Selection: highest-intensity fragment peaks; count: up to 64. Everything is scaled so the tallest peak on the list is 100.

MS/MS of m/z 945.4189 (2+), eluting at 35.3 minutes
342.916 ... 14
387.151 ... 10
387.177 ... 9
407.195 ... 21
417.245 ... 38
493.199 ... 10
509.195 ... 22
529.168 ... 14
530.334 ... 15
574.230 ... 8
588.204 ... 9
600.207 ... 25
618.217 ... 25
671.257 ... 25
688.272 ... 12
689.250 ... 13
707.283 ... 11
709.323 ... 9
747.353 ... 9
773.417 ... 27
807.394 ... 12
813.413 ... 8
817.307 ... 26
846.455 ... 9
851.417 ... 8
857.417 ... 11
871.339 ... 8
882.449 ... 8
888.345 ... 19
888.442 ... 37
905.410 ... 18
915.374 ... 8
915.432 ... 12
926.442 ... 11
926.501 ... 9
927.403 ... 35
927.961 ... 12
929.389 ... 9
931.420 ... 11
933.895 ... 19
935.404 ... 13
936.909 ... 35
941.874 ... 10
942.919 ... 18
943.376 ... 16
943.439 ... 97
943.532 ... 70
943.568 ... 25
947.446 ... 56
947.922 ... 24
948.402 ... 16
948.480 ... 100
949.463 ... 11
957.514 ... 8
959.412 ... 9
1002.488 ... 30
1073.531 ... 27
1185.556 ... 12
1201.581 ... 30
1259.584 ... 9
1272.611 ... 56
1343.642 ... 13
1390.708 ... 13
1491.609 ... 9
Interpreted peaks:
m/z 387.15: b4
m/z 417.25: y3
m/z 529.17: b5-H2O
m/z 530.33: y4
m/z 600.21: b6-H2O
m/z 618.22: b6
m/z 671.26: b7-H2O
m/z 689.25: b7
m/z 773.42: y7
m/z 817.31: b8
m/z 871.34: b9-NH3
m/z 888.35: b9
m/z 888.44: y8
m/z 936.91: precursor-NH3(2+)
m/z 1002.49: y9
m/z 1073.53: y10
m/z 1201.58: y11
m/z 1272.61: y12
m/z 1343.64: y13
Peptide matches:
#1 EAADC(+57.02)AAQANDGGELLER 0.99
Monoisotopic mass: 1888.8221 Da | Error: +0.6 ppm | Matched intensity: 36% | Backbone bonds with an ion: 10 of 17

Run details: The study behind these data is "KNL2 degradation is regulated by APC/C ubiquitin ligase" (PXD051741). The sample under study is from Arabidopsis thaliana. Sample details: extract: IgG bead affinity purification, in-gel tryptic digest. Digested with trypsin. Source instrument: maXis.